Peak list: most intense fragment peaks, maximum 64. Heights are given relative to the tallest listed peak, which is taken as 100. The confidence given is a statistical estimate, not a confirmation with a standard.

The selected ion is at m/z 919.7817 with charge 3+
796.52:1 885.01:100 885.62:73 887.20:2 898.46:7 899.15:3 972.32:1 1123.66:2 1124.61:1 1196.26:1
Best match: DVLAQTSVTTNFNEITN[Deamidated]TDETITTK [0.20]; DVLAQTSVTTNFN[Deamidated]EITNTDETITTK [0.15]; DVLAQTSVTTN[Deamidated]FNEITNTDETITTK [0.15]
The fragments leave the site open.
Interpreted peaks for the leading candidate: 898.46 -> b9-NH3

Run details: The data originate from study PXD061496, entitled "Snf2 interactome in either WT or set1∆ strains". In terms of species, the sample is from Saccharomyces cerevisiae. Conditions of this sample: material: Snf2-GFP affinity purification; extract: GFP nanobody pull-down, in-gel trypsin digest. Cleavage enzyme: trypsin. Acquisition was done on Orbitrap Fusion. Fragment tolerance: 0.5 m/z.